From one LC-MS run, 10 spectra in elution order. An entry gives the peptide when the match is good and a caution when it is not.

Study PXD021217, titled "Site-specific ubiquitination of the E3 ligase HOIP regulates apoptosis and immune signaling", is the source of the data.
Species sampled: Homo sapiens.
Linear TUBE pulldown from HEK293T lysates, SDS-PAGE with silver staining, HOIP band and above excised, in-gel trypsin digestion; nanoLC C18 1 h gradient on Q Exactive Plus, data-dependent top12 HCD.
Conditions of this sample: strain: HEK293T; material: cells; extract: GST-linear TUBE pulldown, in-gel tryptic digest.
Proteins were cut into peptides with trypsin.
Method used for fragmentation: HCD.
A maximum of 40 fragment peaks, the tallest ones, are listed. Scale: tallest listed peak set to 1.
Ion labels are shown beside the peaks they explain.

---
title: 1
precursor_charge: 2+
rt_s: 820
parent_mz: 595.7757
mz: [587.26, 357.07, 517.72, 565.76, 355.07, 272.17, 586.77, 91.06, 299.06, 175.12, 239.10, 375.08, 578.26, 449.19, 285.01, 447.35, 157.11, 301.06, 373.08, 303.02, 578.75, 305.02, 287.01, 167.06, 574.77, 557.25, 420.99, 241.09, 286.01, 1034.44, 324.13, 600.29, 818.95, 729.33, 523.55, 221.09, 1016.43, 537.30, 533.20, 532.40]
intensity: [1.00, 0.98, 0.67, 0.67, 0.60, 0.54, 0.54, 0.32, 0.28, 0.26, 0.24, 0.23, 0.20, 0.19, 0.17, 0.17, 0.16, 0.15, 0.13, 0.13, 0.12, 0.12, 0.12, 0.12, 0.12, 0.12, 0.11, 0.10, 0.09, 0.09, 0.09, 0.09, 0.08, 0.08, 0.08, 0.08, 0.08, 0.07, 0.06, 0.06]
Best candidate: no reliable match

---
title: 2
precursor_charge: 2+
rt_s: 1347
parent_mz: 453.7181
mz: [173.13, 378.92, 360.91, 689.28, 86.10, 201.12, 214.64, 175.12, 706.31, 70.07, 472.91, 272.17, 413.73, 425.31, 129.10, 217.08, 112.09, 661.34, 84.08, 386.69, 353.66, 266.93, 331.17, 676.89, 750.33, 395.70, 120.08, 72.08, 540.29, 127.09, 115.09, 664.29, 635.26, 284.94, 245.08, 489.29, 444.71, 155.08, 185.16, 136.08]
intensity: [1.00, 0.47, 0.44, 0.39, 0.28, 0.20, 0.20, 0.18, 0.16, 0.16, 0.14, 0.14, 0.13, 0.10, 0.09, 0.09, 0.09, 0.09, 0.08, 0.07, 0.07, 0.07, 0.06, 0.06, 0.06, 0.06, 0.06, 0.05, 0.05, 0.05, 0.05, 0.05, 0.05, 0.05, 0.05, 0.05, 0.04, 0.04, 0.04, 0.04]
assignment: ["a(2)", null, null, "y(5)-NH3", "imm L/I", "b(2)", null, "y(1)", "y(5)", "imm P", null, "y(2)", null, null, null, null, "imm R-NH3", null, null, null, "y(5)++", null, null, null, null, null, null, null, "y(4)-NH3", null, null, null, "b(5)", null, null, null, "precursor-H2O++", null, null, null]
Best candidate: SIC[+45.9877]ERPR
P(correct): 35%

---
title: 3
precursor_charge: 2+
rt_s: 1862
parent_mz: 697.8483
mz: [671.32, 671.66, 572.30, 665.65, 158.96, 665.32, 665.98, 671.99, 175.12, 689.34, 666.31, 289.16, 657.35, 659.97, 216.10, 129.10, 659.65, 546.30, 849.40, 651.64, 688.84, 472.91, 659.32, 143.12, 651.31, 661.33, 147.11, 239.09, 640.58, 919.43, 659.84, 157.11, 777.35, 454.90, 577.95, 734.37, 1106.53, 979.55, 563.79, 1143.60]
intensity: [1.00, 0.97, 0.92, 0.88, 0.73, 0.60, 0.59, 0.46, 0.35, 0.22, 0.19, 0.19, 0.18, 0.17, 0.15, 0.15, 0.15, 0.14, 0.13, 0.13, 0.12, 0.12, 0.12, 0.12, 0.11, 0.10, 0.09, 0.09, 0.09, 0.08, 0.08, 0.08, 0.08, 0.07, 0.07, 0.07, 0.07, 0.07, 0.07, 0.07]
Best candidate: no confident match

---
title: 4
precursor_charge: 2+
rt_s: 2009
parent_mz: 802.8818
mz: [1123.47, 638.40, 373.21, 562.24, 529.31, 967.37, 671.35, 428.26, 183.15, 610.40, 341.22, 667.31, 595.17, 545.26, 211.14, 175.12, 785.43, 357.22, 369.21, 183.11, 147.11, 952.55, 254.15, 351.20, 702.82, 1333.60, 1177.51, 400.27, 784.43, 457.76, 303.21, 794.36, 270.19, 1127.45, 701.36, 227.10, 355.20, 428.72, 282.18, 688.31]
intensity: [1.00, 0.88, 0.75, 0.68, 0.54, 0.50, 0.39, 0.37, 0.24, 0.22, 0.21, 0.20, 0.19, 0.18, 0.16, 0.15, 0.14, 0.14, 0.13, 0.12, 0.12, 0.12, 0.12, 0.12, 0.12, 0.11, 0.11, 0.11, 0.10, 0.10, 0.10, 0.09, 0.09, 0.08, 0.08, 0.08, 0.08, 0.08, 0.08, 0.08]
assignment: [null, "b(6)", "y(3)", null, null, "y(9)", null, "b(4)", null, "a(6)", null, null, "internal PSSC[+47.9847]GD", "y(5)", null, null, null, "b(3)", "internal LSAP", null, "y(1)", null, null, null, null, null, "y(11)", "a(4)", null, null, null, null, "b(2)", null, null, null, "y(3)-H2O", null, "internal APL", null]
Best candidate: RLSAPLPSSC[+47.9847]GDPEK
P(correct): 35%

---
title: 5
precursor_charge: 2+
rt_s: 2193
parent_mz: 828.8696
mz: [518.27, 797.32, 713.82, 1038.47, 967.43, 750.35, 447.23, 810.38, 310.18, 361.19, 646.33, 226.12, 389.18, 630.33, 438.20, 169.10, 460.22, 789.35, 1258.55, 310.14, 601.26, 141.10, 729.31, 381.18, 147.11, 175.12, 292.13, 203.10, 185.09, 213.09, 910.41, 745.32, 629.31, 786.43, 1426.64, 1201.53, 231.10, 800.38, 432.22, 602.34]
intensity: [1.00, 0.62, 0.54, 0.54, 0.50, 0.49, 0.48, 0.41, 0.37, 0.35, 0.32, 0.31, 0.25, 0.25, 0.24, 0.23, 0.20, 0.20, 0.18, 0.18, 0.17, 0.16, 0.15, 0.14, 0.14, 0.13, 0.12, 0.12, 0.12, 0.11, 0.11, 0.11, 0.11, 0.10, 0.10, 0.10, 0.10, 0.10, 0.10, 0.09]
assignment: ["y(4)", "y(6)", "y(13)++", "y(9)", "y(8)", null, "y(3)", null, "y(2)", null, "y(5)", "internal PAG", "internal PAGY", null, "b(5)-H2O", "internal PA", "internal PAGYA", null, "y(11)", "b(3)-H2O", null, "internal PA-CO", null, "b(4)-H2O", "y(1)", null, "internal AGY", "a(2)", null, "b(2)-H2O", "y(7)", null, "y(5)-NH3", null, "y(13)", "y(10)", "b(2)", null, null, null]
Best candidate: ETPAGYAGLC[+47.9847]QAHYK
P(correct): 40%

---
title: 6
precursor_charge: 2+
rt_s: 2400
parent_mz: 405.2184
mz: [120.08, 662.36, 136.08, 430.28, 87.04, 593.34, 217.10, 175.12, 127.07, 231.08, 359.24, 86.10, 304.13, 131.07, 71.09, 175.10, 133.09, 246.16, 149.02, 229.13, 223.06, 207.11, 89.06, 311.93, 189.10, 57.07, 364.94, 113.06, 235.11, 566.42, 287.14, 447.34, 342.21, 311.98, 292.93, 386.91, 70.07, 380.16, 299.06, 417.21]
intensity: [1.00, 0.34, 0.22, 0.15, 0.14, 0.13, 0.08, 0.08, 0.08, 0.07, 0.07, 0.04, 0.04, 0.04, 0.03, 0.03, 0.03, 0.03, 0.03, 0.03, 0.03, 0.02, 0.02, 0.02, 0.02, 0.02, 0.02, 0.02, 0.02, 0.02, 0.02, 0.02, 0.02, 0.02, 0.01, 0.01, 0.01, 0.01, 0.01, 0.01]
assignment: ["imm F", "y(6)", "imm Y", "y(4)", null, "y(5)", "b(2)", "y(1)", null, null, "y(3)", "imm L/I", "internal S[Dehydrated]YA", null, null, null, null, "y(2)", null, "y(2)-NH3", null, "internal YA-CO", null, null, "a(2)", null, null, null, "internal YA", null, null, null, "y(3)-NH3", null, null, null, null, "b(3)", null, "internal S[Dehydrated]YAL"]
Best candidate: FS[Dehydrated]YALAR
P(correct): 90%
Precursor mass error: -1.1 ppm; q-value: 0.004; Protein match: E3 ubiquitin-protein ligase RNF31 (RNF31, Q96EP0); Order not fixed by the main ion series: none

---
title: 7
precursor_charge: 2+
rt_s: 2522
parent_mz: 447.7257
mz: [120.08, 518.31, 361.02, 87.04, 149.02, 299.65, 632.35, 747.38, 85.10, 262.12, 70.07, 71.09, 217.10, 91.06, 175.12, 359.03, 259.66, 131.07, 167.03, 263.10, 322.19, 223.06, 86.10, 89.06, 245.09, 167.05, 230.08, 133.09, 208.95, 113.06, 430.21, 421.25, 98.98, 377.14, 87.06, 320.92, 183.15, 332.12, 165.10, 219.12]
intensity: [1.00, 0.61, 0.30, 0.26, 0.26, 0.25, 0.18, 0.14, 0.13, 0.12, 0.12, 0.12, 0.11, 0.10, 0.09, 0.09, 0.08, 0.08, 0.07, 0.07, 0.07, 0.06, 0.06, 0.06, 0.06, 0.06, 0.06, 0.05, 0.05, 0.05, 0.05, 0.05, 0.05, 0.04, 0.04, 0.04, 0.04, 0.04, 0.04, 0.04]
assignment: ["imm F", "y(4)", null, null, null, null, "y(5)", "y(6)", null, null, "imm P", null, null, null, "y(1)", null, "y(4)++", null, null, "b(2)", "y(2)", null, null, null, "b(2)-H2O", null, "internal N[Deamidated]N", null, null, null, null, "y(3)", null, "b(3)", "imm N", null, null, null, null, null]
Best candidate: FN[Deamidated]NPVFR
P(correct): 90%
Competing matches: FNN[Deamidated]PVFR (prob. 5%)
Positional isomers that this scan does not fully resolve.
Precursor mass error: -3.0 ppm; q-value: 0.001; Protein match: E3 ubiquitin-protein ligase RNF31 (RNF31, Q96EP0); Order not fixed by the main ion series: none

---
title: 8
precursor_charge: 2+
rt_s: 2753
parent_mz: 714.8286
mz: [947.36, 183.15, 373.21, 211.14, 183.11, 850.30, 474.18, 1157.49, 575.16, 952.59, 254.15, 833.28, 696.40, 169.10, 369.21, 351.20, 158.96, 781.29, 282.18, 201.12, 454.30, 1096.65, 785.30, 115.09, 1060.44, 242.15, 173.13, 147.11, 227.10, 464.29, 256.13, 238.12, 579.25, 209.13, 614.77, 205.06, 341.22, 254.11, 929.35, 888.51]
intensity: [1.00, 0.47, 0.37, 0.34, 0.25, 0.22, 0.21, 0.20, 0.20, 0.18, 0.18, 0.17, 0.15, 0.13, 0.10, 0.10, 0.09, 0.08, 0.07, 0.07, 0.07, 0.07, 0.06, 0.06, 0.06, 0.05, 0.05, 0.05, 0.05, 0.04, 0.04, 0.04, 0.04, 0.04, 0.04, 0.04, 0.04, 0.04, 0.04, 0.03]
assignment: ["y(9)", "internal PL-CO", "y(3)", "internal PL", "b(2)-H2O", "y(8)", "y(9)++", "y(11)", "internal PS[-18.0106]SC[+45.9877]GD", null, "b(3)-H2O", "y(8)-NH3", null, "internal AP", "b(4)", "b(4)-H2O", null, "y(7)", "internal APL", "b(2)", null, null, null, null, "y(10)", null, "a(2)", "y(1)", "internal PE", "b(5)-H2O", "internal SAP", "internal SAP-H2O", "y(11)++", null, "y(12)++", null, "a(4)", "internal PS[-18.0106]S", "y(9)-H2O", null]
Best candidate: LSAPLPS[-18.0106]SC[+45.9877]GDPEK
P(correct): 35%

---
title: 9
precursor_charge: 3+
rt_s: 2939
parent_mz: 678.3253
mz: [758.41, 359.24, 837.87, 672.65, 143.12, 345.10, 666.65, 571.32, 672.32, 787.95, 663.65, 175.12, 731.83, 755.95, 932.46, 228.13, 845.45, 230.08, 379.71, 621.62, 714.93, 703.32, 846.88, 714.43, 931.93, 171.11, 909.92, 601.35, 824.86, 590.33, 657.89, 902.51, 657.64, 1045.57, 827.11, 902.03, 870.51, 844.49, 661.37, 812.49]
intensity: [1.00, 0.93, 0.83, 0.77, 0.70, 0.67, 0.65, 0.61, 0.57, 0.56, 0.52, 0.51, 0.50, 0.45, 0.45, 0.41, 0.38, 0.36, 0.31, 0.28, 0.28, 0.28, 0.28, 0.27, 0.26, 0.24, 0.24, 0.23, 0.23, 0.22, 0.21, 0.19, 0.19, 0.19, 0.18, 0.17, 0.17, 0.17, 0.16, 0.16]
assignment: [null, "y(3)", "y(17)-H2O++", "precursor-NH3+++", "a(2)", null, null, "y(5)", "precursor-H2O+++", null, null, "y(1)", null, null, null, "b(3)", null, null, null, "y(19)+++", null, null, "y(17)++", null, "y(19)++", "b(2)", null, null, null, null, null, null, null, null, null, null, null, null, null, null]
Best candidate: GLGLGTEGPQGTGGLEPDLAR plus a calcium ion in place of two protons (+37.947 Da), site not determined
P(correct): 40%

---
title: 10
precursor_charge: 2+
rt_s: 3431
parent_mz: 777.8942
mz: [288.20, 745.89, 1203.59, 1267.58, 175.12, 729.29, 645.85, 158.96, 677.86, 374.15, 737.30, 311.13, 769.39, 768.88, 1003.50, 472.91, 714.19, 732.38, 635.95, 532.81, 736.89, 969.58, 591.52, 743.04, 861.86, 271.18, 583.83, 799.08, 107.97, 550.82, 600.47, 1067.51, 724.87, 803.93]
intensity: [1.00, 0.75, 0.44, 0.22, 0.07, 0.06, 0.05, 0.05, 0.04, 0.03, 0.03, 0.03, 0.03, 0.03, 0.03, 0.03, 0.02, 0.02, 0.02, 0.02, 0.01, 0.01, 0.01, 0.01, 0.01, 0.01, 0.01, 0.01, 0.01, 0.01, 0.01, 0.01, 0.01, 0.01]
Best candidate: no confident match